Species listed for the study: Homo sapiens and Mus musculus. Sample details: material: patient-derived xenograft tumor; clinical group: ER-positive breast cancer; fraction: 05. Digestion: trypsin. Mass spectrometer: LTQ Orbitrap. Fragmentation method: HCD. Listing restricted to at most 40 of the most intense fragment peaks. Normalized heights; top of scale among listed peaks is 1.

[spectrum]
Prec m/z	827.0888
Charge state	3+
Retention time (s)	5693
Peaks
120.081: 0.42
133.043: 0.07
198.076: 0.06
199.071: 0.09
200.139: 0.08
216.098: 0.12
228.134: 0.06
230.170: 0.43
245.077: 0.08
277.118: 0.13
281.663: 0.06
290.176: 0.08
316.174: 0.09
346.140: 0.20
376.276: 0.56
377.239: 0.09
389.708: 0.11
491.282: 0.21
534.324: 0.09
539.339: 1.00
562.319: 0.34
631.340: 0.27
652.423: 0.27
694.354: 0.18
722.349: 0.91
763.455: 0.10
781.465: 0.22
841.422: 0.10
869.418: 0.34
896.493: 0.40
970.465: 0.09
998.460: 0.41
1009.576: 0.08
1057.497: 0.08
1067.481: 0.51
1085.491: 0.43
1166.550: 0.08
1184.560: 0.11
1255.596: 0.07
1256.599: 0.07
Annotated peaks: {"376.276": "y1+ +K(tmt)", "539.339": "y2+ +Y", "652.423": "y3+ +I", "781.465": "y4+ +E", "896.493": "y5+ +D", "1009.576": "y6+ +I", "377.239": "b1+ +(tmt)-F", "491.282": "b2+ +N", "562.319": "b3+ +A", "722.349": "b4+ +C(cam)", "869.418": "b5+ +F", "998.460": "b6+ +E", "1085.491": "b7+ +S", "1184.560": "b8+ +V", "1255.596": "b9+ +A", "763.455": "y4-H2O+", "1067.481": "b7-H2O+", "1166.550": "b8-H2O+", "534.324": "a3+", "694.354": "a4+", "841.422": "a5+", "970.465": "a6+", "1057.497": "a7+", "200.139": "int. NI-CO", "216.098": "int. TN", "228.134": "int. NI", "245.077": "int. DE", "277.118": "int. FE", "120.081": "imm(F)", "133.043": "imm(C(cam))", "230.170": "tag ion", "1256.599": "b9+ iso1"}
Best match: (tmt)-FNAC(cam)FESVATNIDEIYK(tmt)
Confidence in the match: secure, 99%
Modifications: a TMT 6/10/11-plex tag on the N-terminus, carbamidomethylation on C4 and a TMT 6/10/11-plex tag on K17; Matched intensity: 89%; Bonds covered: 15 of 16; Observed mass: 2478.245 Da; Order not shown by the fragments: T10-N11